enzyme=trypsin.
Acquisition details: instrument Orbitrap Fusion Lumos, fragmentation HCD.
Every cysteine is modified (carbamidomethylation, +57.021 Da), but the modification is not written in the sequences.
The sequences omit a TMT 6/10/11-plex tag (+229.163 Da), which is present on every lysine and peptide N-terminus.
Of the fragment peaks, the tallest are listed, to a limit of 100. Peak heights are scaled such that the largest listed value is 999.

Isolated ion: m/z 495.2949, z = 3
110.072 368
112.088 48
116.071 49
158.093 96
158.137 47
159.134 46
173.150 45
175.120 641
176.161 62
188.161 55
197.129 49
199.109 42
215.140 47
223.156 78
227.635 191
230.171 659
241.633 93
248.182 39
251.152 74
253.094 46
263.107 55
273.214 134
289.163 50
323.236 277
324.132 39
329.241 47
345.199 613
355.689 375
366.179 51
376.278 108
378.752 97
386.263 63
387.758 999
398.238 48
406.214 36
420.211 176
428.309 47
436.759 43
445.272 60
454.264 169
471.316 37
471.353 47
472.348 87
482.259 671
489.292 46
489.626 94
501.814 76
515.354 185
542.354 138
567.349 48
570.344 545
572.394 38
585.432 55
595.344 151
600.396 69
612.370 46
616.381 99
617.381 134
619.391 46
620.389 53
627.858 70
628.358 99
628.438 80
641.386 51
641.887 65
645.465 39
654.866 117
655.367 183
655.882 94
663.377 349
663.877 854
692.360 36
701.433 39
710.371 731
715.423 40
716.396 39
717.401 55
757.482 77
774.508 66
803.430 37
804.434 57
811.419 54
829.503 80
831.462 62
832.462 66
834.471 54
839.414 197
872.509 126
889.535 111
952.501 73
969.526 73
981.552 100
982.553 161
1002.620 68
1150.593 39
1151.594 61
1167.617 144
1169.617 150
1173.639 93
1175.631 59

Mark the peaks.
{"387.758": "y4++", "710.371": "b4", "482.259": "b2", "230.171": "cleaved tag", "175.120": "y1", "345.199": "b1", "570.344": "y7++", "355.689": "b4++", "110.072": "immonium H", "323.236": "y3++", "839.414": "b5", "515.354": "y2-NH3", "420.211": "b5++", "454.264": "a2", "595.344": "b3", "872.509": "y5-NH3", "889.535": "y5", "378.752": "y4-H2O++", "158.093": "y1-NH3", "241.633": "b2++", "628.438": "y3-NH3", "223.156": "HL-CO internal", "757.482": "y4-NH3", "501.814": "y6++", "251.152": "HL internal", "952.501": "b6", "600.396": "ELK internal", "1002.620": "y6", "774.508": "y4", "445.272": "y5++", "811.419": "a5", "366.179": "HLD internal", "567.349": "a3", "112.088": "immonium R-NH3", "471.353": "LK internal", "489.292": "precursor-H2O+++", "436.759": "y5-NH3++", "715.423": "DELK internal", "645.465": "y3", "692.360": "b4-H2O"}

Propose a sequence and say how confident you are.
DHLDELKR
How sure: 0.99